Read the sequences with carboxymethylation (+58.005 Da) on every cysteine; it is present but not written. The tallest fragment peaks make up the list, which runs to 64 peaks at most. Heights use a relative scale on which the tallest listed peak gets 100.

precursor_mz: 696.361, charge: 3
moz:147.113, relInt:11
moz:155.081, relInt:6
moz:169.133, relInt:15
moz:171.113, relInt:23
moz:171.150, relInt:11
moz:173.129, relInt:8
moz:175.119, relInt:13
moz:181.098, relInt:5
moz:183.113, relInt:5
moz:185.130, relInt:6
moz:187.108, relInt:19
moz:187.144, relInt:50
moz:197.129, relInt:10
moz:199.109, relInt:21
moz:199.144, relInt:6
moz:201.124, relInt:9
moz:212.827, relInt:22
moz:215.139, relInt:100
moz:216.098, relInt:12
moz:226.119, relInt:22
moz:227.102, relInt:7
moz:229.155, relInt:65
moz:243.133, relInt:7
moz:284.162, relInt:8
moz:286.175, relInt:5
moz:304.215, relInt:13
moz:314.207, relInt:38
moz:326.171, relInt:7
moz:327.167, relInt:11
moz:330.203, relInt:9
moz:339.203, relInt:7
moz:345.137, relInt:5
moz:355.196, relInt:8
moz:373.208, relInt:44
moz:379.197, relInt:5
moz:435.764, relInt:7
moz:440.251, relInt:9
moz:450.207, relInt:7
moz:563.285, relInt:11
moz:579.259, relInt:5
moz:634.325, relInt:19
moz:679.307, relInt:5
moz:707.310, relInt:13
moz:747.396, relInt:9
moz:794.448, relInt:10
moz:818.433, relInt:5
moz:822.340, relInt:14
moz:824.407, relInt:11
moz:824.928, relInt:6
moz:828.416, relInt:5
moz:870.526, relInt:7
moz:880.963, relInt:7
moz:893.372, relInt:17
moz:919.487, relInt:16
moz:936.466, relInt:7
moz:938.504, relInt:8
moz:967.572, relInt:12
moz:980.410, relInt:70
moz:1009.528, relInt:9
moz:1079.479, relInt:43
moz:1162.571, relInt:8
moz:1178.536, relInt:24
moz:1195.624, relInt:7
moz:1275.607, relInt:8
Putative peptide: TPQISCVPQRPAGALHPEK
Conf.: 0.90
PTMs: only the fixed ones
Chemical formula: C90H147N27O28S
Monoisotopic mass: 2086.0630 Da
Matched intensity: 18%
Backbone bonds with an ion: 5 of 18
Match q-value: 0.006
From protein: Brevican core protein (BCAN, U3DP31)
Location: 863-881
Protein's organism: Callithrix jacchus
Order not shown by the fragments: T1-P2, S5-H16, P17-E18
Fragment ions:
moz:147.113, relInt:11, annotation:y1
moz:155.081, relInt:6, annotation:unknown
moz:169.133, relInt:15, annotation:unknown
moz:171.113, relInt:23, annotation:a2
moz:171.150, relInt:11, annotation:unknown
moz:173.129, relInt:8, annotation:unknown
moz:175.119, relInt:13, annotation:unknown
moz:181.098, relInt:5, annotation:b2-H2O
moz:183.113, relInt:5, annotation:unknown
moz:185.130, relInt:6, annotation:unknown
moz:187.108, relInt:19, annotation:y3++
moz:187.144, relInt:50, annotation:unknown
moz:197.129, relInt:10, annotation:unknown
moz:199.109, relInt:21, annotation:b2
moz:199.144, relInt:6, annotation:unknown
moz:201.124, relInt:9, annotation:unknown
moz:212.827, relInt:22, annotation:unknown
moz:215.139, relInt:100, annotation:unknown
moz:216.098, relInt:12, annotation:unknown
moz:226.119, relInt:22, annotation:unknown
moz:227.102, relInt:7, annotation:unknown
moz:229.155, relInt:65, annotation:unknown
moz:243.133, relInt:7, annotation:unknown
moz:284.162, relInt:8, annotation:unknown
moz:286.175, relInt:5, annotation:unknown
moz:304.215, relInt:13, annotation:unknown
moz:314.207, relInt:38, annotation:unknown
moz:326.171, relInt:7, annotation:unknown
moz:327.167, relInt:11, annotation:b3
moz:330.203, relInt:9, annotation:unknown
moz:339.203, relInt:7, annotation:unknown
moz:345.137, relInt:5, annotation:unknown
moz:355.196, relInt:8, annotation:y3-H2O
moz:373.208, relInt:44, annotation:y3
moz:379.197, relInt:5, annotation:unknown
moz:435.764, relInt:7, annotation:unknown
moz:440.251, relInt:9, annotation:b4
moz:450.207, relInt:7, annotation:unknown
moz:563.285, relInt:11, annotation:unknown
moz:579.259, relInt:5, annotation:unknown
moz:634.325, relInt:19, annotation:unknown
moz:679.307, relInt:5, annotation:unknown
moz:707.310, relInt:13, annotation:unknown
moz:747.396, relInt:9, annotation:unknown
moz:794.448, relInt:10, annotation:unknown
moz:818.433, relInt:5, annotation:unknown
moz:822.340, relInt:14, annotation:unknown
moz:824.407, relInt:11, annotation:y15++
moz:824.928, relInt:6, annotation:unknown
moz:828.416, relInt:5, annotation:unknown
moz:870.526, relInt:7, annotation:unknown
moz:880.963, relInt:7, annotation:y16++
moz:893.372, relInt:17, annotation:unknown
moz:919.487, relInt:16, annotation:unknown
moz:936.466, relInt:7, annotation:y17-NH3++
moz:938.504, relInt:8, annotation:unknown
moz:967.572, relInt:12, annotation:unknown
moz:980.410, relInt:70, annotation:unknown
moz:1009.528, relInt:9, annotation:unknown
moz:1079.479, relInt:43, annotation:unknown
moz:1162.571, relInt:8, annotation:unknown
moz:1178.536, relInt:24, annotation:unknown
moz:1195.624, relInt:7, annotation:unknown
moz:1275.607, relInt:8, annotation:unknown

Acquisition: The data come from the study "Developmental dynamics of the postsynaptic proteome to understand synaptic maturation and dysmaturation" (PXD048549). Organisms in this study: Callithrix jacchus and Mus musculus. Proteolytic enzyme: trypsin. The instrument in this experiment was Q Exactive HF-X; ions were fragmented by HCD.